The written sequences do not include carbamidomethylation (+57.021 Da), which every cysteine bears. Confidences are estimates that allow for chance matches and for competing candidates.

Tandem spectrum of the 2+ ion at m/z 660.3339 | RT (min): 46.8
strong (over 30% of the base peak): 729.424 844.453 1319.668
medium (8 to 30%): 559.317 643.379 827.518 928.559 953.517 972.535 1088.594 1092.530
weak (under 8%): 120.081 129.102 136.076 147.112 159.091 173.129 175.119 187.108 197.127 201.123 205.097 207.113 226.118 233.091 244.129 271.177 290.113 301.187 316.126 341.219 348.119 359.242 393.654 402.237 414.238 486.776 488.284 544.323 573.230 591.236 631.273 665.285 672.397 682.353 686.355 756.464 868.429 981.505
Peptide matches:
#1 [Formyl]-GFDKDGLAEALR - high, 85%
Mods: formylation on the N-terminus
Theoretical neutral mass: 1318.6517 Da
Error: +1.1 ppm
Residues the ladder does not order: G1-F2, A10-L11
Ions assigned: 120.081 -> Imm-F; 175.119 -> y1; 205.097 -> a2; 233.091 -> b2; 244.129 -> int(DK); 271.177 -> y2-NH3; 316.126 -> b6-NH3(2+); 348.119 -> b3; 359.242 -> y3; 486.776 -> y9(2+); 488.284 -> y4; 559.317 -> y5; 573.230 -> b5-H2O; 591.236 -> b5; 672.397 -> y6; 729.424 -> y7; 844.453 -> y8; 972.535 -> y9

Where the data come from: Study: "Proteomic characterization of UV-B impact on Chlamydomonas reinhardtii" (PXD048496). The sample was prepared from Chlamydomonas reinhardtii. Experimental condition: material: cells, membrane-enriched pellet; treatment: control (UV-B blocked); time: 16 h; medium: High Salt Medium. The proteins had been digested by trypsin. The spectra were recorded on Q Exactive HF.